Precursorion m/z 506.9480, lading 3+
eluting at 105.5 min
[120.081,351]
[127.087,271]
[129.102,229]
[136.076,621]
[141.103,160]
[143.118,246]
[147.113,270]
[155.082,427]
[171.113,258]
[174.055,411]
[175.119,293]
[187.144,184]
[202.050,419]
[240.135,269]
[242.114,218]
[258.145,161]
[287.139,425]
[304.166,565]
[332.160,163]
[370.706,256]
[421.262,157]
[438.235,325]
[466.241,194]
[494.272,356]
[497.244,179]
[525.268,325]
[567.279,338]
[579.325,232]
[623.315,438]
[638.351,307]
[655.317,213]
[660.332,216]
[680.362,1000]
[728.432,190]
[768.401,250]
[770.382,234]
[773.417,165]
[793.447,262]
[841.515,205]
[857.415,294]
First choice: TERPNGLLIYAGSK (high)
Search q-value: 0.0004 | Stretches of unproven order: T1-G6, A11-S13
Fragment annotation:
* 129.102 = y1-H2O
* 136.076 = imm Y
* 147.113 = y1
* 466.241 = b4-H2O
* 525.268 = y5
* 579.325 = b10²⁺
* 638.351 = y6
* 655.317 = b6
* 768.401 = b7

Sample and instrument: The sample was prepared from Drosophila melanogaster. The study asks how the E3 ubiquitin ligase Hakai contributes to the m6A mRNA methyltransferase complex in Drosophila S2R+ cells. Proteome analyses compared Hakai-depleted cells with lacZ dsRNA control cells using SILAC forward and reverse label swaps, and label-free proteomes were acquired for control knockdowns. Sample conditions: strain: S2R+; material: cells; genotype: control knockdown (lacZ dsRNA). Proteins were subjected to digestion with trypsin. These are HCD spectra acquired on Q Exactive Plus.